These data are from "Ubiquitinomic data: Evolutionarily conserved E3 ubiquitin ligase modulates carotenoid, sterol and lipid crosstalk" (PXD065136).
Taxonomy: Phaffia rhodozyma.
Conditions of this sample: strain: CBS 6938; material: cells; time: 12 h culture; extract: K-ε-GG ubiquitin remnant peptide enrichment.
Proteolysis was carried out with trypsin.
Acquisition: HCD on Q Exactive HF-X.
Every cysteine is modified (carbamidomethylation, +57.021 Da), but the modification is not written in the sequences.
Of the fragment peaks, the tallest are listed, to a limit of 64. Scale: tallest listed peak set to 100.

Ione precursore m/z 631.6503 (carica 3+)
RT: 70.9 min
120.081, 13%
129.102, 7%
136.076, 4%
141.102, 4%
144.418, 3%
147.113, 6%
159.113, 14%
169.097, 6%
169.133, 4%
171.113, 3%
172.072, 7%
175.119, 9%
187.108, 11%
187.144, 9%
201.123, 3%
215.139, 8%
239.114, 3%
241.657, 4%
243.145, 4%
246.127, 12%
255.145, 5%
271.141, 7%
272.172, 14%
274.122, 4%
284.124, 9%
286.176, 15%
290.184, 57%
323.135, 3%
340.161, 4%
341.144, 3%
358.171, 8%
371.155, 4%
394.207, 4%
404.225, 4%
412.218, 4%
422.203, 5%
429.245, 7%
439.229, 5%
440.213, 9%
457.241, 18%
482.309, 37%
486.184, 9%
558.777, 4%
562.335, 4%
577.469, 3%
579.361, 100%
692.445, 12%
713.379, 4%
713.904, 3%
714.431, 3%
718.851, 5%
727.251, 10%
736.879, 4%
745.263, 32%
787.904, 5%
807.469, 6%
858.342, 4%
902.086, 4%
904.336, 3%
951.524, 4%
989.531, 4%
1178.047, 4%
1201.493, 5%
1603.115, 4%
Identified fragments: 159.113 a2; 169.097 b2-H2O; 172.072 int. GN; 175.119 y1; 187.108 b2; 241.657 y4^2+; 255.145 y2-NH3; 271.141 int. VGN; 272.172 y2; 284.124 int. PAD; 290.184 y5^2+; 340.161 b4-H2O; 341.144 b4-NH3; 358.171 b4; 371.155 int. PADS; 429.245 a5; 439.229 b5-H2O; 440.213 b5-NH3; 457.241 b5; 482.309 y4; 486.184 int. PADSD; 562.335 y5-NH3; 579.361 y5; 692.445 y6; 718.851 y14^2+; 807.469 y7; 951.524 y9; 1201.493 b13
Candidate: SVGNVPADSDGSDLPPLPR
Est. probability: 99%
Modifications: none; Calculated mass: 1891.9276 Da; Bonds covered: 10 of 18; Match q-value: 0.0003; Protein: Elongation factor 3 (A0A0F7SH72); Protein's organism: Phaffia rhodozyma; Measured neutral mass: 1891.929 Da